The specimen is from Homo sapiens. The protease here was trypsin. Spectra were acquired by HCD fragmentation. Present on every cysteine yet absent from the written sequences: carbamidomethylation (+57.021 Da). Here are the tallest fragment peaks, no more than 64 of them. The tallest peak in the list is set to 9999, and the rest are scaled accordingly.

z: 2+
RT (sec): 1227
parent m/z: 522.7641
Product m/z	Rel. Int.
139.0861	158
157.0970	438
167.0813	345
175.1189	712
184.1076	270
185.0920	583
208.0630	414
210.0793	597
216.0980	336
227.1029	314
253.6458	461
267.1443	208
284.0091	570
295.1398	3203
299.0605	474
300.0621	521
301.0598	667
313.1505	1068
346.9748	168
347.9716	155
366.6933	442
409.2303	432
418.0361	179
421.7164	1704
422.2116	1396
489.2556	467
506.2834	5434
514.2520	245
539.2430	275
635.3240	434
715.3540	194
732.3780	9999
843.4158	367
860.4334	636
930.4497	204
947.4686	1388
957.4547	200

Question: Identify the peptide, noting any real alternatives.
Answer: PSQPEPPHR (99%)

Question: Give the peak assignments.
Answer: 157.10 -> a2; 167.08 -> b2-H2O; 175.12 -> y1; 185.09 -> b2; 216.10 -> internal SQ; 227.10 -> internal PE; 253.65 -> y4++; 295.14 -> b3-H2O; 313.15 -> b3; 366.69 -> y6++; 409.23 -> y3; 421.72 -> y7-H2O++; 422.21 -> y7-NH3++; 489.26 -> y4-NH3; 506.28 -> y4; 514.25 -> precursor-NH3++; 539.24 -> b5; 635.32 -> y5; 732.38 -> y6; 843.42 -> y7-NH3; 860.43 -> y7; 930.45 -> y8-NH3; 947.47 -> y8

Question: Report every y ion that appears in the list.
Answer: y1, y3, y4, y5, y6, y7 and y8.

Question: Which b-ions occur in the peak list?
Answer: b2, b3 and b5.

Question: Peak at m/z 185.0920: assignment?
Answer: m/z 185.0920 is due to b2, that is, the first 2 residues (PS), charge 1+.